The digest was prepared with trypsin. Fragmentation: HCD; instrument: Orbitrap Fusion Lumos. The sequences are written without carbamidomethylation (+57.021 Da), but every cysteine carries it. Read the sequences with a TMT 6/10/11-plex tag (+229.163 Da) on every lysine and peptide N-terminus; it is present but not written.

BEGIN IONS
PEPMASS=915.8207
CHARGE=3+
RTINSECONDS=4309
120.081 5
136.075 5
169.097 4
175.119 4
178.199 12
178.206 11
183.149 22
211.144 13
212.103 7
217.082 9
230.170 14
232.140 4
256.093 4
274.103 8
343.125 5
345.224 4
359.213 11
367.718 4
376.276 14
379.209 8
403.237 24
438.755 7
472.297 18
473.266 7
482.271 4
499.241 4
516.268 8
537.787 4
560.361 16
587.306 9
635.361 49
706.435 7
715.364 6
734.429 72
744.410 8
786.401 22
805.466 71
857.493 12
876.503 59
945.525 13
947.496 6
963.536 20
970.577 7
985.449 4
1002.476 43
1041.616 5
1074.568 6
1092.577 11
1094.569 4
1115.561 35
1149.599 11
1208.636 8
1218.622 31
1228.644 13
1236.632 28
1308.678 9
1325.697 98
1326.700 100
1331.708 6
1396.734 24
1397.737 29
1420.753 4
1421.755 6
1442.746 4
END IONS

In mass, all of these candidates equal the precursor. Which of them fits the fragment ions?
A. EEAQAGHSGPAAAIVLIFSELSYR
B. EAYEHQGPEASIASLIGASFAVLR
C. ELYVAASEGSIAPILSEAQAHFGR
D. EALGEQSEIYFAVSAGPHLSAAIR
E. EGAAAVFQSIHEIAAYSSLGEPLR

Answer: C
Looking at matched b and y ions, we get 2 for A, 2 for B, 23 for C, 2 for D and 4 for E.

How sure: 99%
Matched peaks: 120.081 = imm(F), 136.075 = imm(Y), 169.097 = int. AP, 175.119 = y1+, 183.149 = int. PI-CO, 211.144 = int. PI, 217.082 = int. SE, 230.170 = whole tag, 232.140 = y2+, 256.093 = int. SEG-H2O, 274.103 = int. SEG, 359.213 = b1+, 379.209 = y3+, 472.297 = b2+, 499.241 = y4-NH3+, 516.268 = y4+, 587.306 = y5+, 635.361 = b3+, 706.435 = a4+, 715.364 = y6+, 734.429 = b4+, 786.401 = y7+, 805.466 = b5+, 876.503 = b6+, 945.525 = b7-H2O+, 963.536 = b7+, 985.449 = y9-NH3+, 1002.476 = y9+, 1074.568 = b8-H2O+, 1092.577 = b8+, 1115.561 = y10+, 1149.599 = b9+, 1208.636 = a10+, 1218.622 = b10-H2O+, 1228.644 = y11+, 1236.632 = b10+, 1308.678 = y12-NH3+, 1325.697 = y12+, 1326.700 = y12+ M+1, 1331.708 = b11-H2O+, 1396.734 = y13+, 1397.737 = y13+ M+1, 1420.753 = b12+, 1421.755 = b12+ M+1